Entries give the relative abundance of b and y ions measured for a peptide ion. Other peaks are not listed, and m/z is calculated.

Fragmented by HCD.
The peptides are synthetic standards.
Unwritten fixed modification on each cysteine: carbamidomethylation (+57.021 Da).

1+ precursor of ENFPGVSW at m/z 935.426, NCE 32
(205.097 6) y1
(244.093 28) b2
(292.129 20) y2
(391.161 9) b3
(448.219 3) y4
(545.272 100) y5
(644.304 12) b6
(692.340 15) y6
(731.336 3) b7

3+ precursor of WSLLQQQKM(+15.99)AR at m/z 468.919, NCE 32
(175.119 30) y1
(246.156 18) y2
(261.147 4) y4++
(274.119 13) b2
(325.176 2) y5++
(387.203 2) b3
(389.205 7) y6++
(393.191 27) y3
(453.235 35) y7++
(500.287 5) b4
(509.777 100) y8++
(521.286 28) y4
(566.319 53) y9++
(580.300 2) b9++
(609.835 100) y10++
(628.345 2) b5
(649.345 27) y5
(777.404 36) y6
(905.462 21) y7
(1018.546 8) y8

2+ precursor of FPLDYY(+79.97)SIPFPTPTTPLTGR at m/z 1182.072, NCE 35
(175.119 3) y1
(232.140 2) y2
(245.128 11) b2
(333.188 2) y3
(358.213 3) b3
(473.239 12) b4
(543.325 14) y5
(636.303 3) b5
(644.373 3) y6
(842.473 21) y8
(879.332 4) b6
(943.521 2) y9
(966.365 4) b7
(1040.573 28) y10
(1187.642 6) y11
(1284.695 100) y12
(1397.779 5) y13
(1484.811 6) y14

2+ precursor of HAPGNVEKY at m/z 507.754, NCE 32
(182.081 6) y1
(209.103 100) b2
(310.176 18) y2
(439.219 7) y3
(477.220 15) b5
(576.289 22) b6
(705.331 30) b7
(806.404 62) y7
(877.441 12) y8

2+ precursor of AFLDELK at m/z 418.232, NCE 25
(147.113 6) y1
(219.113 47) b2
(260.197 19) y2
(309.179 4) y5++
(332.197 2) b3
(382.713 13) y6++
(389.239 8) y3
(504.266 27) y4
(617.350 100) y5
(764.419 12) y6

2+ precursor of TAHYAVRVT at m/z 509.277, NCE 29
(110.071 19) Imm-H
(120.066 3) y1
(173.092 3) b2
(310.151 26) b3
(375.235 3) y3
(400.214 7) b7++
(423.235 100) y7++
(449.748 5) b8++
(458.754 12) y8++
(473.214 4) b4
(474.303 6) y4
(544.251 2) b5
(545.341 27) y5
(708.404 48) y6
(799.421 6) b7
(845.463 7) y7

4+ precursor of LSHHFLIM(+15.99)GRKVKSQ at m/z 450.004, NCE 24
(201.123 6) b2
(311.658 3) b5++
(368.200 6) b6++
(441.592 6) y11+++
(446.248 9) b11+++
(475.266 9) y8++
(487.278 9) y12+++
(531.808 18) y9++
(532.965 39) y13+++
(561.975 100) y14+++
(588.350 12) y10++
(661.884 9) y11++
(730.414 12) y12++

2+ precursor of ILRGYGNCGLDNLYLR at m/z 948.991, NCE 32
(175.119 50) y1
(227.175 7) b2
(288.203 4) y2
(383.277 19) b3
(451.266 6) y3
(610.298 7) b11++
(667.320 15) b12++
(678.393 100) y5
(723.862 20) b13++
(793.420 4) y6
(892.449 6) y15++
(963.526 8) y8
(1123.556 7) y9
(1219.589 82) b11
(1237.599 6) y10
(1294.621 24) y11
(1333.632 22) b12
(1446.716 8) b13
(1457.684 6) y12
(1514.706 36) y13
(1609.779 8) b14
(1722.863 16) b15

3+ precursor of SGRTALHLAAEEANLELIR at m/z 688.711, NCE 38
(175.119 29) y1
(288.203 4) y2
(301.162 4) b3
(362.198 100) b7++
(401.287 8) y3
(418.741 30) b8++
(454.259 22) b9++
(473.247 9) b5
(489.778 10) b10++
(530.330 8) y4
(554.299 5) b11++
(586.331 76) b6
(618.820 6) b12++
(643.414 6) y5
(711.360 3) b14++
(723.390 42) b7
(757.457 11) y6
(828.494 20) y7
(836.474 4) b8
(907.511 2) b9
(957.536 19) y8
(1086.579 22) y9
(1157.616 29) y10
(1228.653 32) y11
(1341.737 9) y12

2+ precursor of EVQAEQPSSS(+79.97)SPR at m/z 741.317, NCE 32
(175.119 14) y1
(229.118 7) b2
(272.172 54) y2
(357.177 25) b3
(428.214 12) b4
(557.257 7) b5
(797.319 100) y7
(956.432 19) b9
(1054.420 11) y9
(1125.457 20) y10

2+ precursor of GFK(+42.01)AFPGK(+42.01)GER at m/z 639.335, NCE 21
(175.119 2) y1
(205.097 2) b2
(361.183 6) y3
(375.203 57) b3
(446.240 36) b4
(537.291 43) y9++
(588.310 4) y5
(593.308 45) b5
(610.825 2) y10++
(685.363 100) y6
(690.361 2) b6
(832.431 44) y7
(903.468 53) y8
(917.488 4) b8
(1073.574 3) y9
(1103.552 1) b10

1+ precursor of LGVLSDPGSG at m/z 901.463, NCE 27
(171.113 2) b2
(220.093 1) y3
(270.181 41) b3
(317.146 100) y4
(383.265 18) b4
(432.173 28) y5
(470.297 7) b5
(519.205 11) y6
(585.324 86) b6
(632.289 11) y7
(682.377 2) b7
(731.357 3) y8
(739.398 9) b8
(788.378 1) y9
(826.430 16) b9